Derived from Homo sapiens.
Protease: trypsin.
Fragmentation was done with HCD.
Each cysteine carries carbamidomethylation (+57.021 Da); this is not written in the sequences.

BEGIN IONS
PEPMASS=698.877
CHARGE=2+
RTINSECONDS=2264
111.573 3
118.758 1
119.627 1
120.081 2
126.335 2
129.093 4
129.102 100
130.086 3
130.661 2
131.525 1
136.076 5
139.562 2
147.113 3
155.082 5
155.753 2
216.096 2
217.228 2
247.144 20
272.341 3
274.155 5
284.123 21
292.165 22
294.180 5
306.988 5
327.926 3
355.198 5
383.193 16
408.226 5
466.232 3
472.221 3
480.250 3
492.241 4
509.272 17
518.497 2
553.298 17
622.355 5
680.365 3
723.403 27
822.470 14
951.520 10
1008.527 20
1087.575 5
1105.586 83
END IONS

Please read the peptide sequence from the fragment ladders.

With m/z 698.877 and charge 2+, the precursor has a neutral mass of 1395.739 Da.

With water plus a proton (19.018) as the starting point, the y ladder from the C-terminus reads:
y1 147.113: +128.095 = K
y2 294.180: +147.067 = F
y3 408.226: +114.046 = N
y4 509.272: +101.046 = T
y5 622.355: +113.083 = L/I
y6 723.403: +101.048 = T
y7 822.470: +99.067 = V
y8 951.520: +129.050 = E
y9 1008.527: +57.007 = G
y10 1105.586: +97.059 = P
Gap from the last y ion to MH+: 291.16 = tentatively K + Y, order unknown

Result: (291.16 Da)PGEVTLTNFK, incomplete where a mass is shown. Read L as L or I.

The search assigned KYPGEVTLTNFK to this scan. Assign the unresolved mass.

The gap of 291.16 is KY, calculated 291.158.
The whole peptide comes to 1395.740 Da, against 1395.739 measured.

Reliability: firm, 99%
Peak annotations: 120.081 = Imm-F, 129.102 = y1-H2O, 130.086 = y1-NH3, 136.076 = Imm-Y, 147.113 = y1, 155.082 = int PG, 216.096 = int TN, 274.155 = b2-H2O, 284.123 = int PGE, 292.165 = b2, 294.180 = y2, 383.193 = int PGEV, 408.226 = y3, 492.241 = y4-NH3, 509.272 = y4, 553.298 = y10++, 622.355 = y5, 723.403 = y6, 822.470 = y7, 951.520 = y8, 1008.527 = y9, 1087.575 = y10-H2O, 1105.586 = y10